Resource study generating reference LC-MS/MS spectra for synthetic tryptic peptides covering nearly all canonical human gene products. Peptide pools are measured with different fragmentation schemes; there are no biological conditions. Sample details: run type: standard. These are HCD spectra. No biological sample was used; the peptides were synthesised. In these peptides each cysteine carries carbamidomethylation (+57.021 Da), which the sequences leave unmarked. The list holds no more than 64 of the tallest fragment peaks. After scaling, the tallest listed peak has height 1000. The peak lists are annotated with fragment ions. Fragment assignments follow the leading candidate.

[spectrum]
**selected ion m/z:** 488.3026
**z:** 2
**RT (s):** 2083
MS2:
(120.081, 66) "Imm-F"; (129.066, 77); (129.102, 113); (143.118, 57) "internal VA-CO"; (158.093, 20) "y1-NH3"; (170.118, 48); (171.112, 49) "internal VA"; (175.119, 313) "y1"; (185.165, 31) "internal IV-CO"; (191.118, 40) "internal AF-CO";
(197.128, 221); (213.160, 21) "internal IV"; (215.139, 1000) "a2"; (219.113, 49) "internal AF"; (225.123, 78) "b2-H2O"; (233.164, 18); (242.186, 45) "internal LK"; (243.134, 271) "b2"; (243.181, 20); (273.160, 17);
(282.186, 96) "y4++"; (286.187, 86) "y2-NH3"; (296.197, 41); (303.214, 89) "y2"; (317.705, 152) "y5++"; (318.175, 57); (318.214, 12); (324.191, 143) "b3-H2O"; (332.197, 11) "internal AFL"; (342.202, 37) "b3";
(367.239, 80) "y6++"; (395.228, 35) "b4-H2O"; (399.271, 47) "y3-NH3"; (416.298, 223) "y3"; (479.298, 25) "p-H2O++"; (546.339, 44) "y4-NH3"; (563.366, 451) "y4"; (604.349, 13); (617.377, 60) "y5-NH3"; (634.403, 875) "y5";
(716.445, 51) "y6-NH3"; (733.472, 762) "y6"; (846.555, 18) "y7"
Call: EIVAFLKR, confident
Molecular formula: C46H78N12O11
Matched intensity: 89%
Cleavages seen: 7 of 7